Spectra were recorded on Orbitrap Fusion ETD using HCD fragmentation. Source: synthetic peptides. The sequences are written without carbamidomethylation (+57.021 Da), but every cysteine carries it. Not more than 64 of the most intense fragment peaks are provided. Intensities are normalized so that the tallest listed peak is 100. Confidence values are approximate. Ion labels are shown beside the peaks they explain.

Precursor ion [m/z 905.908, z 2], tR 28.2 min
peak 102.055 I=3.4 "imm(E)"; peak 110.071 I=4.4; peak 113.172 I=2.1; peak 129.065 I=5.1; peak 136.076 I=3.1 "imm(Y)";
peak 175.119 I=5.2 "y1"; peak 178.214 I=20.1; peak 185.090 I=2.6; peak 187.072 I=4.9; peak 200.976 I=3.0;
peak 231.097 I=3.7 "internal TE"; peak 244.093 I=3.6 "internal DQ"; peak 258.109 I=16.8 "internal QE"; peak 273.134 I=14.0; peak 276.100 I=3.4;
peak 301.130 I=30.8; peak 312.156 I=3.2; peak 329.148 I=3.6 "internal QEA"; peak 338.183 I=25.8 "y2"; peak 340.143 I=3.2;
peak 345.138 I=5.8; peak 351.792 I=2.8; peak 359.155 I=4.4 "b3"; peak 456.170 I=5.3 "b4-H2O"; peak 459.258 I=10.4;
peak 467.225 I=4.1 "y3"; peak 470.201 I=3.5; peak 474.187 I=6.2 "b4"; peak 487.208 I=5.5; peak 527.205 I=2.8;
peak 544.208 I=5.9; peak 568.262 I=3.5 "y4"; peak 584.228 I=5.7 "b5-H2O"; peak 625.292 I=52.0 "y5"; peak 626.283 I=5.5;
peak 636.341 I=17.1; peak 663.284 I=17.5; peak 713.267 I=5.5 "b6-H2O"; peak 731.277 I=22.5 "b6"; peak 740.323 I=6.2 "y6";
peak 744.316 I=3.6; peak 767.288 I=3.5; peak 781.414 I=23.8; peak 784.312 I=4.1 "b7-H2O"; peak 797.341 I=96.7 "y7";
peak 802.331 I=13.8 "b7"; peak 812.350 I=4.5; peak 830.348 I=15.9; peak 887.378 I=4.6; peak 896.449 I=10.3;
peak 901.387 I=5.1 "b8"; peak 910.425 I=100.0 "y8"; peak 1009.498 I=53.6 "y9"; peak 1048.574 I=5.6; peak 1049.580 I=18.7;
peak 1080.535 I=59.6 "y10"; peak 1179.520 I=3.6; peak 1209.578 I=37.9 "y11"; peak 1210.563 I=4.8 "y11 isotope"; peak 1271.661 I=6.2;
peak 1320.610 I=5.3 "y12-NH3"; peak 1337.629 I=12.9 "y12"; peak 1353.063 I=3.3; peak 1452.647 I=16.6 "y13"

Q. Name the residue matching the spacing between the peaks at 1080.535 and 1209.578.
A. Delta = 129.043; match: glutamate (E) (residue mass 129.043).

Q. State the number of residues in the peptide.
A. Residue count: 16.

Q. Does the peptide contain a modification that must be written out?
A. Modifications to report: none.

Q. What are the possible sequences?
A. TQEDQEAVLGDGTEYR
Certainty: 98%

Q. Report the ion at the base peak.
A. The annotation at m/z 910.425 is y8, which stands for the last 8 residues (LGDGTEYR), charge 1+.

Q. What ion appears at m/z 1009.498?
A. Peak at m/z 1009.498, assigned y9: the last 9 residues (VLGDGTEYR), charge 1+.

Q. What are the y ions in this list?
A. y1, y2, y3, y4, y5, y6, y7, y8, y9, y10, y11, y12 and y13.